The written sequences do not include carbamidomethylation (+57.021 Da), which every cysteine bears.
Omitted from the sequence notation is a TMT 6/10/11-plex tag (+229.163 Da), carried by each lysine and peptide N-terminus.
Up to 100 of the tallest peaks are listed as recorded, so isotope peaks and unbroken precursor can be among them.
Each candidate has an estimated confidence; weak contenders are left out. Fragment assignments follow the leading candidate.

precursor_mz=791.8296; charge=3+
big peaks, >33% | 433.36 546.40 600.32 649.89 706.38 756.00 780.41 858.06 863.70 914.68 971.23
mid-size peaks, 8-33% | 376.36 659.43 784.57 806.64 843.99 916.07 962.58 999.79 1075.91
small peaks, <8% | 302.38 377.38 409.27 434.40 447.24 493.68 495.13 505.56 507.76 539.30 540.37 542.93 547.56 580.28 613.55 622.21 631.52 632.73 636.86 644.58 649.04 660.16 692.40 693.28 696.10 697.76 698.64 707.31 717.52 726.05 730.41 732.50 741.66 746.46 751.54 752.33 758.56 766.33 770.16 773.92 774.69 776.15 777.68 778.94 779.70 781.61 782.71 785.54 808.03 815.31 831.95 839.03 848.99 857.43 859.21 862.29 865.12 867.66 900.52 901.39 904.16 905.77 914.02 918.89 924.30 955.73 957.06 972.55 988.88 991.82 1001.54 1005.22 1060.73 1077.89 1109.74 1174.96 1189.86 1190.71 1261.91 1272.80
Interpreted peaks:
376.36 → y1
433.36 → y2
546.40 → y3
659.43 → y4
806.64 → y5
863.70 → y6
962.58 → y7
1075.91 → y8
1174.96 → y9
843.99 → y14^2+
600.32 → b7^2+
649.89 → b8^2+
706.38 → b9^2+
756.00 → b10^2+
784.57 → b11^2+
858.06 → b12^2+
971.23 → b14^2+
999.79 → b15^2+
914.68 → b4 or b13^2+
377.38 → y1 iso1
434.40 → y2 iso1
547.56 → y3 iso1
Sequence: TKEPVADVLVGFLLGK
Conf.: very high, 99%
Matched intensity: 69%
Bonds covered: 10 of 15
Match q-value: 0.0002
Taxon: Paratrimastix pyriformis

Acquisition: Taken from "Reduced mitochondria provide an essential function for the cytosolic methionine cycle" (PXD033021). The sample derives from Paratrimastix pyriformis. The sample: material: cells; tmt channels: differential centrifugation subcellular fractions (LOPIT). Digestion protease: trypsin. Fragmentation: CID; instrument: Orbitrap Fusion. Expect fragment mass errors of up to 0.5 m/z.